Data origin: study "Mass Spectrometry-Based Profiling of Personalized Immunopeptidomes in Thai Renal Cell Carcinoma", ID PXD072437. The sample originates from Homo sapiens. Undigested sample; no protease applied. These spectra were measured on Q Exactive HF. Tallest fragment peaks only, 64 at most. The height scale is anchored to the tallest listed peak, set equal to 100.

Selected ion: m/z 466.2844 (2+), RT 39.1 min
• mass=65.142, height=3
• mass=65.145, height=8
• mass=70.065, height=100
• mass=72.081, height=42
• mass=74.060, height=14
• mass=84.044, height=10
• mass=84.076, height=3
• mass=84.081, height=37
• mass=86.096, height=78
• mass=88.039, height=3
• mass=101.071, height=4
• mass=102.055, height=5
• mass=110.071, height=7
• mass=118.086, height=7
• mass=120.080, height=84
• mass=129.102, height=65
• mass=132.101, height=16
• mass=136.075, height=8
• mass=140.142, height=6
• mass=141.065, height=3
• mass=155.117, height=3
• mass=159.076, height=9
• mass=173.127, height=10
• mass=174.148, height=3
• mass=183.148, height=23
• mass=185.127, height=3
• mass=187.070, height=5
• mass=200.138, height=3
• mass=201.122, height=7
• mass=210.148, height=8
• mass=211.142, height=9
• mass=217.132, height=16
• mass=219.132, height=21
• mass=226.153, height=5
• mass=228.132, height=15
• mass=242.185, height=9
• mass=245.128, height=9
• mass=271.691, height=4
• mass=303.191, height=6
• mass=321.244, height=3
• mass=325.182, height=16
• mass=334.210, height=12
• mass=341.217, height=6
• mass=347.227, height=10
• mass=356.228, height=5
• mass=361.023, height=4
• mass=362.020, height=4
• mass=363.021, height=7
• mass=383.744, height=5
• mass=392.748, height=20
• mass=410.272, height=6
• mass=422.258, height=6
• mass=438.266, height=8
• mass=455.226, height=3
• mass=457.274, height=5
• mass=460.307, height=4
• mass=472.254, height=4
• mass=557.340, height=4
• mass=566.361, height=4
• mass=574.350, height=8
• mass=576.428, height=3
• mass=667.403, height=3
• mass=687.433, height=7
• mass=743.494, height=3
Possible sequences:
  FPLNLKTV (firm, 99%)
Modifications: none
Elemental formula: C45H74N10O11
Intensity explained: 70%
Protein: SH2 domain-containing adapter protein E (SHE, Q5VZ18)
Neutral mass: 930.554 Da
Identified fragments:
70.065 → imm. P
72.081 → imm. V
74.060 → imm. T
84.081 → imm. K-NH3
86.096 → imm. L/I
118.086 → y1
120.080 → imm. F
183.148 → internal PL-CO
200.138 → internal LN-CO
201.122 → y2-H2O
211.142 → internal PL
217.132 → a2
219.132 → y2
228.132 → internal LN
242.185 → internal LK
245.128 → b2
325.182 → internal PLN
341.217 → internal LNL
347.227 → y3
356.228 → internal NLK
383.744 → y7-H2O^2
392.748 → y7^2
438.266 → internal PLNL
455.226 → b4-NH3
457.274 → p-H2O^2
460.307 → y4
472.254 → b4
566.361 → internal PLNLK
574.350 → y5
687.433 → y6